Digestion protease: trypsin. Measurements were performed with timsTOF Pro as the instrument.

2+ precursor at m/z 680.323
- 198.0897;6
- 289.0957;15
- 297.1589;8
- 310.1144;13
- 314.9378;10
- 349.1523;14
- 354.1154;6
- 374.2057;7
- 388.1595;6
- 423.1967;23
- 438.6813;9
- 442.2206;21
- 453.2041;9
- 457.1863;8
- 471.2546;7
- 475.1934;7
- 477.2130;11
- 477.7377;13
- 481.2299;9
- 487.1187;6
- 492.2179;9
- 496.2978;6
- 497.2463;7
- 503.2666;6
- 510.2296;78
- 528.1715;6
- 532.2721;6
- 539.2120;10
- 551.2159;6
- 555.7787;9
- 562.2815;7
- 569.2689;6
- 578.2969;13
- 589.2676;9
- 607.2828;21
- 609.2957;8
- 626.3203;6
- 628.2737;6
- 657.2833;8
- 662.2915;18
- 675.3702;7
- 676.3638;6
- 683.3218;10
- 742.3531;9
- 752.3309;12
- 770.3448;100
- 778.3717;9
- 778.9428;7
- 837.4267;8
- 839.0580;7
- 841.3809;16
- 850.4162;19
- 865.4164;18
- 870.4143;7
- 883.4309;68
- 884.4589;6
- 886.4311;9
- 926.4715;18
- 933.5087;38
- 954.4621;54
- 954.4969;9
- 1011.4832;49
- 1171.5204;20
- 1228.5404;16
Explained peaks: AGC[+57.0215] internal = 289.10 | b3 = 310.11 | y3 = 349.15 | PYL internal = 374.21 | b4 = 423.20 | b8 2+ = 442.22 | y5 = 477.21 | b9 2+ = 477.74 | b5-H2O = 492.22 | b10-H2O 2+ = 497.25 | b5 = 510.23 | b6-H2O = 589.27 | b6 = 607.28 | PYLAGC[+57.0215] internal = 662.29 | a7 = 742.35 | b7-H2O = 752.33 | b7 = 770.34 | y8 = 850.42 | b8-H2O = 865.42 | b8 = 883.43 | a9 = 926.47 | b9 = 954.46 | b10 = 1011.48 | b11 = 1171.52 | b12 = 1228.54
Proposed peptide: GHDLSPYLAGC[+57.0215]GL - 99%
Modified residues: carbamidomethylation on C11; Intensity explained: 66%; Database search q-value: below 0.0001; Residues whose order the peaks leave open: G1-D3